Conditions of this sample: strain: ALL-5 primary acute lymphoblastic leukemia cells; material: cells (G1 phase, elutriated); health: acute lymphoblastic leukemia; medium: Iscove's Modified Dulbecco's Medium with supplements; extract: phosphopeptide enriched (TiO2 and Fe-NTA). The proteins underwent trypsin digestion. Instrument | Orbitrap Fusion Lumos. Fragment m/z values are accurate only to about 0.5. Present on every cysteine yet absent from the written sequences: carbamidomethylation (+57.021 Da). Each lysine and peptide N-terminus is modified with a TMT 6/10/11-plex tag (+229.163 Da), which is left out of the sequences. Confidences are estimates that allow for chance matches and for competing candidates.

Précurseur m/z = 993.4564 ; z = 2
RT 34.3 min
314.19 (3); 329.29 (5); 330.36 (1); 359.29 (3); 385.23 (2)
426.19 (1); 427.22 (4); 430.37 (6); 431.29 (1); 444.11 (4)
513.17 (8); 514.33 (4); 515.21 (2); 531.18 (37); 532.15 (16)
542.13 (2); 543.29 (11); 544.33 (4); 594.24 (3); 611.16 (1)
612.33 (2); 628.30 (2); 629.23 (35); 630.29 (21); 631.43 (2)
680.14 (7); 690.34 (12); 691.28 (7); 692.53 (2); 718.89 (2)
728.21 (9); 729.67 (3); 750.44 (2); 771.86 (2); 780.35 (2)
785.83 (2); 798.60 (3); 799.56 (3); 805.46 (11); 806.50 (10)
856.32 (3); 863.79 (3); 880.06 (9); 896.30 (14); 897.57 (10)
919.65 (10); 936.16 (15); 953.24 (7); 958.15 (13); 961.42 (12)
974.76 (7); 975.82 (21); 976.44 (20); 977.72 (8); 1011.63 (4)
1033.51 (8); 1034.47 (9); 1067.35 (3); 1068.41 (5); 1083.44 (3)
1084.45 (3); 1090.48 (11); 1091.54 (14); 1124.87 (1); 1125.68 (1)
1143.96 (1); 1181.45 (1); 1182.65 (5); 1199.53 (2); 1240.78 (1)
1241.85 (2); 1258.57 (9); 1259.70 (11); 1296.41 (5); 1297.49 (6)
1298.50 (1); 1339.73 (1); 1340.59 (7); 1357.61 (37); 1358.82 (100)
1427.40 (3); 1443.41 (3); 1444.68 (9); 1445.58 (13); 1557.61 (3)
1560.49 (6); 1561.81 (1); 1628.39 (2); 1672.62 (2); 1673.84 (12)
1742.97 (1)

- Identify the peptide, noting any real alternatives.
  EALFDGGGGGPAVSDLS(+79.97)Q (high, 99%)

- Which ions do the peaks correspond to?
  - y2, 314.19
- y3-H3PO4, 329.29
- b1, 359.29
- y3, 427.22
- y4-H3PO4, 444.11
- y5-H3PO4, 531.18
- y5-H3PO4 M+1, 532.15
- y4, 542.13
- b3, 543.29
- b3 M+1, 544.33
- y5, 629.23
- b4, 690.34
- y6, 728.21
- b5, 805.46
- y8, 896.30
- y9, 953.24
- b8, 976.44
- b9, 1033.51
- y11, 1067.35
- y13-H3PO4, 1083.44
- b10, 1090.48
- b12, 1258.57
- y14, 1296.41
- b13-NH3, 1340.59
- b13, 1357.61
- y15, 1443.41
- b14, 1444.68

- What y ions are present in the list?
  y2, y3, y4, y5, y6, y8, y9, y11, y14 and y15.

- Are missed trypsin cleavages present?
  None present.

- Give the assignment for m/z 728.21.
  Peak at m/z 728.21, assigned y6: the last 6 residues (VSDLSQ), charge 1+.

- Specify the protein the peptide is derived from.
  Protein cramped-like (CRAMP1, Q96RY5), residues 1252 to 1269.